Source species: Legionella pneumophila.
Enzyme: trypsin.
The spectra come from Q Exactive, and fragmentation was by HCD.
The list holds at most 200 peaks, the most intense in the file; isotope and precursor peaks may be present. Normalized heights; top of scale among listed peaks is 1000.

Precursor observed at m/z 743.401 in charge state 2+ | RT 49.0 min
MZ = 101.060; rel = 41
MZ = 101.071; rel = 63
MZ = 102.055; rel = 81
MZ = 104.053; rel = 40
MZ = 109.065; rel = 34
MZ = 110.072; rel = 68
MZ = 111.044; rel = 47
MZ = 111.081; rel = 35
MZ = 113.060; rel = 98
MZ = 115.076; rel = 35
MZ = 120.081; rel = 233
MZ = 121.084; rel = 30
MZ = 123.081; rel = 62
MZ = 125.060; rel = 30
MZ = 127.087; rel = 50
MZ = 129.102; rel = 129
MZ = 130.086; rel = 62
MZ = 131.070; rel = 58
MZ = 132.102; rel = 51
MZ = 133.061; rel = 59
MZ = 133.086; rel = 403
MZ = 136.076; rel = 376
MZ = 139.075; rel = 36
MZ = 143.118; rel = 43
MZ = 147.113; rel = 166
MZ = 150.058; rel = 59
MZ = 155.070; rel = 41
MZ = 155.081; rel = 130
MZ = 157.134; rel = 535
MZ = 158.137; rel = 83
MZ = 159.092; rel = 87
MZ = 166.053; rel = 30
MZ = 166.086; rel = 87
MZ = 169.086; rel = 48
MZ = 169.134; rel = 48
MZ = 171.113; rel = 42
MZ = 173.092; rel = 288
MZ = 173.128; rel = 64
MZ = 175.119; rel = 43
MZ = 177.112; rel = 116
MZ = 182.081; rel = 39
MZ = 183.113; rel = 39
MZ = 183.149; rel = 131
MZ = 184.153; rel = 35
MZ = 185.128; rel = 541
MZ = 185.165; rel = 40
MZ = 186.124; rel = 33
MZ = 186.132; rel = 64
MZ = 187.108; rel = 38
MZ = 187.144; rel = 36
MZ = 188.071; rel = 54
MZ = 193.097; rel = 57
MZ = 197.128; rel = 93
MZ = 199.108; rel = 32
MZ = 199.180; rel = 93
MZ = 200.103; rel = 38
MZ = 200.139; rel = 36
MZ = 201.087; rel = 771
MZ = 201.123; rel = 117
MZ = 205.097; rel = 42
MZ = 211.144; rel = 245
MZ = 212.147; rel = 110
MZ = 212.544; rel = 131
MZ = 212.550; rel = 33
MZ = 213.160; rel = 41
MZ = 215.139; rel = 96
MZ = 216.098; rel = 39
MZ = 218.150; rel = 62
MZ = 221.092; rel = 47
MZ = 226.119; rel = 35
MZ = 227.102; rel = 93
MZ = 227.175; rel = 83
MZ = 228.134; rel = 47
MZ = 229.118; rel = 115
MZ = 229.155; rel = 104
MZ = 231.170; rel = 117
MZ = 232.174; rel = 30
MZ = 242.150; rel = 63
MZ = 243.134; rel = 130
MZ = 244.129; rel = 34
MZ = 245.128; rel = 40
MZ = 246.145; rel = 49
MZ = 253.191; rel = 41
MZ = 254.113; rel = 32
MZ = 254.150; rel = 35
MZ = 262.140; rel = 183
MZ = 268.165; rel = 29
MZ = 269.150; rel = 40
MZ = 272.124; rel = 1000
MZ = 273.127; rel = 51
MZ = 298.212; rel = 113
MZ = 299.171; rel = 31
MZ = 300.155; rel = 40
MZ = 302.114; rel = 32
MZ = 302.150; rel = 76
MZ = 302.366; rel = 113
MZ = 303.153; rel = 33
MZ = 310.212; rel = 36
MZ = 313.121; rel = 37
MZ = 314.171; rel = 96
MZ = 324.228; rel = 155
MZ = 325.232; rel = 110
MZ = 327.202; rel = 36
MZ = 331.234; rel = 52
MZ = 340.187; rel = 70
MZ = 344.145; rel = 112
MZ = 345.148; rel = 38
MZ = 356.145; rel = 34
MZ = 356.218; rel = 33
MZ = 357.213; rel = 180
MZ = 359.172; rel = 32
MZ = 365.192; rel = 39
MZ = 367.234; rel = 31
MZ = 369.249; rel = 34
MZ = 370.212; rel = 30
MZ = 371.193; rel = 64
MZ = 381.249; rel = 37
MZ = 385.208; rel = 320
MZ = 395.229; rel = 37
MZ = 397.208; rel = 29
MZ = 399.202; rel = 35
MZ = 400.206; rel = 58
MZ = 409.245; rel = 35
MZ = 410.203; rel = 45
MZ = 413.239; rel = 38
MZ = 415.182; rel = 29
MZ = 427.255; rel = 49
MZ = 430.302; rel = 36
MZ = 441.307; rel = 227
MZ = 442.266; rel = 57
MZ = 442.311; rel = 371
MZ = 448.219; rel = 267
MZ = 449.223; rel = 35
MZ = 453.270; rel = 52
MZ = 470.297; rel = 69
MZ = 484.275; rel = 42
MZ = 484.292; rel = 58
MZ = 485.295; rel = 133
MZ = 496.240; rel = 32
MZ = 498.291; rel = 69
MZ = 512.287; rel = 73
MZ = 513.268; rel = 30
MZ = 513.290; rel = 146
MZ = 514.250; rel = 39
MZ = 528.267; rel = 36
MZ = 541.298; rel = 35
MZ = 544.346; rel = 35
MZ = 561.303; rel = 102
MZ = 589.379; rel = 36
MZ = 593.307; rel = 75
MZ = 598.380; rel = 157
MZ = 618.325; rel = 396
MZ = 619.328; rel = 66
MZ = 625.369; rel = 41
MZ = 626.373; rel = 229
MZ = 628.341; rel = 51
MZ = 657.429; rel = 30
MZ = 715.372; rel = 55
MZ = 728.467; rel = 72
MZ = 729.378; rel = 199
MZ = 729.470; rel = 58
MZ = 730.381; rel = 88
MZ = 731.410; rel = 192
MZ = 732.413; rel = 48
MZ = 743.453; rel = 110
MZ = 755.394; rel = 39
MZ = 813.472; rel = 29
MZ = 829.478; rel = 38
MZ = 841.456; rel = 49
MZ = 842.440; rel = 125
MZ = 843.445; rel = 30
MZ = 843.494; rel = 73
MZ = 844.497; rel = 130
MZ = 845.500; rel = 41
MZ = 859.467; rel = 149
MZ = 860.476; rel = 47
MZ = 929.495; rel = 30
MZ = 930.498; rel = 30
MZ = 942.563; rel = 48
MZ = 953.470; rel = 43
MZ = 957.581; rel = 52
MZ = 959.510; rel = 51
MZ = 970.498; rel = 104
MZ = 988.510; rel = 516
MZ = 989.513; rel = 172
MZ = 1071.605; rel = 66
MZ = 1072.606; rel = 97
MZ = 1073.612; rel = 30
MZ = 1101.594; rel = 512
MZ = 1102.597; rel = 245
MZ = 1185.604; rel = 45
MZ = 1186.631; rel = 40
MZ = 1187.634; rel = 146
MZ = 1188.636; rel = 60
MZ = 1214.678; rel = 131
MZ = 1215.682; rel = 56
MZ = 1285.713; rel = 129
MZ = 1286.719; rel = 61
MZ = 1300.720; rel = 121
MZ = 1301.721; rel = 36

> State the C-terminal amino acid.
It is lysine (K).

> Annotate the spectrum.
147.11 y1 +K | 262.14 y2 +D | 448.22 y3 +W | 561.30 y4 +L | 618.33 y5 +G | 731.41 y6 +L | 859.47 y7 +Q | 988.51 y8 +E | 1101.59 y9 +L | 1214.68 y10 +L | 1285.71 y11 +A | 201.09 b2 +AE | 272.12 b3 +A | 385.21 b4 +L | 498.29 b5 +L | 755.39 b7 +EQ | 129.10 y1-18 | 130.09 y1-17 | 841.46 y7-18 | 842.44 y7-17 | 970.50 y8-18 | 254.11 b3-18 | 173.09 a2 | 244.13 a3 | 357.21 a4 | 470.30 a5 | 298.21 int(ALL) | 299.17 int(QLG) | 314.17 int(EAL) | 356.22 int(LLE) | 371.19 int(LEQ) | 427.26 int(EALL) | 484.28 int(LLEQ) | 101.07 imm Q | 102.06 imm E | 159.09 imm W | 273.13 b3 iso1 | 449.22 y3 iso1 | 619.33 y5 iso1 | 732.41 y6 iso1 | 843.45 y7-17 iso1 | 860.48 y7 iso1 | 989.51 y8 iso1 | 1102.60 y9 iso1 | 1215.68 y10 iso1 | 1286.72 y11 iso1

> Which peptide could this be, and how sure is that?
{"AEALLEQLGLWDK": "99%"}

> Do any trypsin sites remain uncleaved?
No site was missed.

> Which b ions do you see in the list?
b2, b3, b4, b5 and b7.

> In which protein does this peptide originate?
ABC transporter ATP-binding protein (JBK99_08325, A0AAN2S0D2), residues 116 to 128; the same sequence is also encoded elsewhere (other genes: 2).

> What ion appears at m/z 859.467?
The identity of the m/z 859.467 peak is y7: the last 7 residues (QLGLWDK), charge 1+.